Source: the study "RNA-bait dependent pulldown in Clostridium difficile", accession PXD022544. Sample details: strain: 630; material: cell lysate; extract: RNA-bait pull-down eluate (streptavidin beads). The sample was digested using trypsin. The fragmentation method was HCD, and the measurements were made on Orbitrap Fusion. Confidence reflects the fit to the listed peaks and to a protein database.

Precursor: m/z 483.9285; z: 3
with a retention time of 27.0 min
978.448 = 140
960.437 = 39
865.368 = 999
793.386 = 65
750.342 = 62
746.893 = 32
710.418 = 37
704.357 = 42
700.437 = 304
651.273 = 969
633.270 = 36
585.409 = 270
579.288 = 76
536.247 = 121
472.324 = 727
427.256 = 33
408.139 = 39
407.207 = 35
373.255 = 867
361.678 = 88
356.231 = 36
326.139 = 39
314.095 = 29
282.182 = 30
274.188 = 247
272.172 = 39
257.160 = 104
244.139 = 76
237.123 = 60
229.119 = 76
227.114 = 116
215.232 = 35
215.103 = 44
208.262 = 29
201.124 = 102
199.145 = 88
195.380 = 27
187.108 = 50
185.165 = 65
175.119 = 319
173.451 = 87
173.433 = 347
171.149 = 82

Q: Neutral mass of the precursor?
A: Computed: 1448.764 Da. Method: (m/z − 1.00728) × 3.

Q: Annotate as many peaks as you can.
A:
mz,ion
175.12,y1
274.19,y2
373.26,y3
472.32,y4
585.41,y5
700.44,y6
244.14,b2
407.21,b3
536.25,b4
651.27,b5
326.14,b5++
750.34,b6
865.37,b7
978.45,b8
257.16,y2-NH3
356.23,y3-NH3
227.11,b2-NH3
960.44,b8-H2O
171.15,internal-VV-CO
187.11,internal-DV-CO
199.15,internal-VV
201.12,internal-DL-CO
215.10,internal-DV
229.12,internal-DL
408.14,internal-YED
427.26,internal-VDLV

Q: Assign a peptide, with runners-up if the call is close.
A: SRYEDVDLVVVR
Probability: 0.99
Other possibilities: -

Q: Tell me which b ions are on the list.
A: b2, b3, b4, b5, b6, b7 and b8.

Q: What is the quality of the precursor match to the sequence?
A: Taking 483.9281 as the calculated m/z, the error equals +0.9 ppm.

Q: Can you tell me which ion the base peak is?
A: mz=865.368; ion=b7; description=the first 7 residues (SRYEDVD), charge 1+